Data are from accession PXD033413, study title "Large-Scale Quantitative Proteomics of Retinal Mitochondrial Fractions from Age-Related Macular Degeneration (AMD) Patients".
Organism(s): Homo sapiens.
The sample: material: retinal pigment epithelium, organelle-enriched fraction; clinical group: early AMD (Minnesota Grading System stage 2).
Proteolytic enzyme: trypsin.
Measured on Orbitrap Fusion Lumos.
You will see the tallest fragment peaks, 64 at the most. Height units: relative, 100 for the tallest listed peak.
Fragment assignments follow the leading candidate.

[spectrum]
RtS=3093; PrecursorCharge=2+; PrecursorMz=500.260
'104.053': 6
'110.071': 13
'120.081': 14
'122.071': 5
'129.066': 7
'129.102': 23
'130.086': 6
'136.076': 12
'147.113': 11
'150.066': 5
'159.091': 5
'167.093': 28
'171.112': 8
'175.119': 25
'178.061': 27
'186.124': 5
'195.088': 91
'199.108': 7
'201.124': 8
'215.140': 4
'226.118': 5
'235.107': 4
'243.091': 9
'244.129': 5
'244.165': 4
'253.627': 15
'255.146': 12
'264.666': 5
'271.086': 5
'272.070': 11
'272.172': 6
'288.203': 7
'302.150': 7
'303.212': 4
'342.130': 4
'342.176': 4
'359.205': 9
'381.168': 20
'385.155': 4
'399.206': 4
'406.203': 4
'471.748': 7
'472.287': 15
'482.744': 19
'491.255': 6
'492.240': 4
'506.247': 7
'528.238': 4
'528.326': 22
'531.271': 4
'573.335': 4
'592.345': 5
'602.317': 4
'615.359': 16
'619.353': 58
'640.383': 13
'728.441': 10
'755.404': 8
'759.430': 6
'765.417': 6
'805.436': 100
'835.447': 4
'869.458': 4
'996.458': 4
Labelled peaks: {"y1 +R": 175.119, "y2 +P": 272.172, "y3 +S": 359.205, "y4 +L": 472.287, "y5 +F": 619.353, "y6 +W": 805.436, "y7²⁺ +H": 471.748, "b2 +GH": 195.088, "b3 +W": 381.168, "b4 +F": 528.238, "y2-NH3": 255.146, "y3-NH3": 342.176, "a2": 167.093, "precursor-H2O²⁺": 491.255, "int. LS": 201.124, "imm H": 110.071, "imm F": 120.081, "imm W": 159.091}
Peptide: GHWFLSPR
Assignment confidence: confident
PTMs: none | Elemental formula: C48H66N14O10 | Calculated mass: 998.5086 Da | Explained intensity: 54% | Neutral mass: 998.505 Da | Order not fixed by the main ion series: none